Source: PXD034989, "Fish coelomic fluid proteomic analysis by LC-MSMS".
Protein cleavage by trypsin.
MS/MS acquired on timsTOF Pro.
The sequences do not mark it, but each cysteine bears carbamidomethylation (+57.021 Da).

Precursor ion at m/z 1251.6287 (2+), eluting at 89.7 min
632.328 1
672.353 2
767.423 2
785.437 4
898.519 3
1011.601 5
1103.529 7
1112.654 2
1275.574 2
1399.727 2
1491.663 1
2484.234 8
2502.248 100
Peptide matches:
1) EGTASILILLTDGDPTSGETNIER | 0.90
Modifications: none; Elemental formula: C105H176N28O42; Matched intensity: 94%; Backbone bonds with an ion: 8 of 23; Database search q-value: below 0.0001; Neutral mass: 2501.243 Da
Peaks accounted for: 632.328 is y5, 672.353 is b7, 767.423 is b8-H2O, 785.437 is b8, 898.519 is b9, 1011.601 is b10, 1103.529 is y10, 1112.654 is b11, 1275.574 is y12, 1399.727 is b14, 1491.663 is y14, 2502.248 is precursor